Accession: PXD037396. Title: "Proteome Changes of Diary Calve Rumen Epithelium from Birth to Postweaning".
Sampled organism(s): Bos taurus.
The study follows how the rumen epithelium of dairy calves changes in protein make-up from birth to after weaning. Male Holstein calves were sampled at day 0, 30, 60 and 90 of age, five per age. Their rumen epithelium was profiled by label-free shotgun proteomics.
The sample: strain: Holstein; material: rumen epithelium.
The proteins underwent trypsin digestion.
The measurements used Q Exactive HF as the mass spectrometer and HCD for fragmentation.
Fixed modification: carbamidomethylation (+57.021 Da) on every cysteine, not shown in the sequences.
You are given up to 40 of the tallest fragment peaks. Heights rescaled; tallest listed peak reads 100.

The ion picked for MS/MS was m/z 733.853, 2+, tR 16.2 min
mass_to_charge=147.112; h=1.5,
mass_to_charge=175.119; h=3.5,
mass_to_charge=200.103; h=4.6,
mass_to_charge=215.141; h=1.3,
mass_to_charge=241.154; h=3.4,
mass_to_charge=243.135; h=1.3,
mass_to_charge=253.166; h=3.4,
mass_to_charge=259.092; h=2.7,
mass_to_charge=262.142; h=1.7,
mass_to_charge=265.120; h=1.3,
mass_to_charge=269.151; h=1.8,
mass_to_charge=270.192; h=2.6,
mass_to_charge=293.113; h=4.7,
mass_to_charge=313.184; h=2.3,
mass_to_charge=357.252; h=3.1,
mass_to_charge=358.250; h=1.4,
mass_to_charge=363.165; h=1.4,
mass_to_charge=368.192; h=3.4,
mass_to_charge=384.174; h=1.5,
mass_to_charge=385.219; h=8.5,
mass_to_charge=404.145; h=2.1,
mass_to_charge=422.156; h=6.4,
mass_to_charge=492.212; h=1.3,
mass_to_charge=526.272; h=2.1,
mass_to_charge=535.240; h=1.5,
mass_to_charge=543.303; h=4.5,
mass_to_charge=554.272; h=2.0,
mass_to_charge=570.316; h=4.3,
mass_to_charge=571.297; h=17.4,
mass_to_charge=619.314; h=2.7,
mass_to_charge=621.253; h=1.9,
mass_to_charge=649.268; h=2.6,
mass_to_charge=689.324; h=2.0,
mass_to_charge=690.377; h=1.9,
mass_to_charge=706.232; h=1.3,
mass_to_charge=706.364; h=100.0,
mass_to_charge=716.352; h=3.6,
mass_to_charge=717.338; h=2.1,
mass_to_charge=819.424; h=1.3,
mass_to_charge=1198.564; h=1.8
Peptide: (+26)-LEDTYTNKDVDK
Match confidence: 40%
Fragment matches:
m/z 147.112: y(1)
m/z 262.142: y(2)
m/z 819.424: y(7)
m/z 1198.564: y(10)
m/z 269.151: b(2)
m/z 384.174: b(3)
m/z 241.154: a(2)